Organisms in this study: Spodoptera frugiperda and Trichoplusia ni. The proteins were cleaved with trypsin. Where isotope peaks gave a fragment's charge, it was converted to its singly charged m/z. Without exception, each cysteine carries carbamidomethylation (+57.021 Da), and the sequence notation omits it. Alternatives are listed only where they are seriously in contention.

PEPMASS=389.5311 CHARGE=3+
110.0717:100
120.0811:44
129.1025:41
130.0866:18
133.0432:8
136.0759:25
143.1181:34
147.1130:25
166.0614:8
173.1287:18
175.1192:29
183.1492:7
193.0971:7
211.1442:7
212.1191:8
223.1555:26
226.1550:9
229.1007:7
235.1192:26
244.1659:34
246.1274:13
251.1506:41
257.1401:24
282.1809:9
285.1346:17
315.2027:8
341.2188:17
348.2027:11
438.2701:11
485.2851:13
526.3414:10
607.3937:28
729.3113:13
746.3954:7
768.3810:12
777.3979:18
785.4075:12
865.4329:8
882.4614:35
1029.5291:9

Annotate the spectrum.
y1 at 147.1130; y2 at 244.1659; y3 at 341.2188; y4 at 438.2701; y7 at 746.3954; b6 at 729.3113; y1-H2O at 129.1025; y1-NH3 at 130.0866; y2-H2O at 226.1550; a1 at 133.0432; a2 at 246.1274; Imm-H at 110.0717; Imm-F at 120.0811

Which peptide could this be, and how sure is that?
CLFHGNPPPK (prob. 0.99)

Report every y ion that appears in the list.
y1, y2, y3, y4 and y7.

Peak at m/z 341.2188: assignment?
For m/z 341.2188, the assignment is y3: the last 3 residues (PPK), charge 1+.

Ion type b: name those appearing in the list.
b6.

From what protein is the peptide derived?
Hemolin (LOC118275461, A0A9R0EXC1, Spodoptera frugiperda), residues 2953 to 2962; the same sequence is also encoded elsewhere (other genes: 4).